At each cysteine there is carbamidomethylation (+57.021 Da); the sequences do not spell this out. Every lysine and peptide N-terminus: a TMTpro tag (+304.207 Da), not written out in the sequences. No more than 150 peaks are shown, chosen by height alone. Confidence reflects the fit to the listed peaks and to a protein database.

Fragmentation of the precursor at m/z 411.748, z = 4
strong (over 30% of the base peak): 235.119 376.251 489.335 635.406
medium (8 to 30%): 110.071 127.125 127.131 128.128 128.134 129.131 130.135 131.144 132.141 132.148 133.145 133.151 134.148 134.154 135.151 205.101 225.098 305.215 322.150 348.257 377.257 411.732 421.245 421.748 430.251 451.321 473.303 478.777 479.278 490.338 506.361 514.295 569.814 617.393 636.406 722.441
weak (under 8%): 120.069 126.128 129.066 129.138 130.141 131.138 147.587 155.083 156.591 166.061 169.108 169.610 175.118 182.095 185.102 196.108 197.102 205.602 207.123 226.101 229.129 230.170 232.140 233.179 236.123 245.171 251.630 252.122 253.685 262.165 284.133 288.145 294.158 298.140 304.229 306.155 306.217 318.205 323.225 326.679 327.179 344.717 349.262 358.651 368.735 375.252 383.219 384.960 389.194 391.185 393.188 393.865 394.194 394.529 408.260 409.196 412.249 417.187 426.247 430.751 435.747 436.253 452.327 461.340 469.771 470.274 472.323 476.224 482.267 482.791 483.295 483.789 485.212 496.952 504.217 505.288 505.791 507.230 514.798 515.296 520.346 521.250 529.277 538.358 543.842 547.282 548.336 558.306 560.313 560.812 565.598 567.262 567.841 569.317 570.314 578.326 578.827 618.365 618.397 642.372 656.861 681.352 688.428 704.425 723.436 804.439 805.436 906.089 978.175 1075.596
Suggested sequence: ALQAPHSPSK, probability 99%
Modified residues: only the fixed ones; Calculated mass: 1642.9652 Da; Matched intensity: 73%; Backbone bonds with an ion: 8 of 9; Order not fixed by the main ion series: P8-S9
Fragment assignments:
ion	m/z
y1	451.321
y3	635.406
y3^2	318.205
y4	722.441
y5^2	430.251
y6^2	478.777
y7^2	514.295
y8^2	578.326
b1	376.251
b2	489.335
b3	617.393
b4	688.428
b7^2	505.288
y2-H2O	520.346
y4-H2O	704.425
y5-H2O^2	421.245
y6-H2O^2	469.771
y8-H2O^2	569.317
y8-NH3^2	569.814
a1	348.257
a2	461.340
internal HS-CO	197.102
internal PH-CO	207.123
internal HS	225.098
internal PH	235.119
internal APH	306.155
internal PHS	322.150
internal APHS	393.188
immonium H	110.071
tag ion	305.215
tag reporter	126.128
tag reporter	127.125
tag reporter	127.131
tag reporter	128.128
tag reporter	128.134
tag reporter	129.131
tag reporter	129.138
tag reporter	130.135
tag reporter	130.141
tag reporter	131.138
tag reporter	131.144
tag reporter	132.141
tag reporter	132.148
tag reporter	133.145
tag reporter	133.151
tag reporter	134.148
tag reporter	134.154
tag reporter	135.151
internal HS iso1	226.101
internal PH iso1	236.123
tag ion iso1	306.217
a1 iso1	349.262
b1 iso1	377.257
y5-H2O^2 iso1	421.748
y5^2 iso1	430.751
y1 iso1	452.327
y6-H2O^2 iso1	470.274
y6^2 iso1	479.278
b2 iso1	490.338
b7^2 iso1	505.791
y7^2 iso1	514.798
y7^2 iso2	515.296
y8-NH3^2 iso1	570.314
y8^2 iso1	578.827
b3 iso1	618.397
y3 iso1	636.406

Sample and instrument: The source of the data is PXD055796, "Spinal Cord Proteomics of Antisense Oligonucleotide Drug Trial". This one is from Homo sapiens. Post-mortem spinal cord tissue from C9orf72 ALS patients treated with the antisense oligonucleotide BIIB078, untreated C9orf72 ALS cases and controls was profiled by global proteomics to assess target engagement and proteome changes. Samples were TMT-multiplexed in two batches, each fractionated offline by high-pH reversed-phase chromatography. Experimental condition: run type: fraction series; material: spinal cord tissue; extract: high-pH reversed-phase peptide fraction; fraction: 06. Digestion of the proteins employed trypsin. Tandem mass spectra were obtained on Orbitrap Astral by means of HCD fragmentation.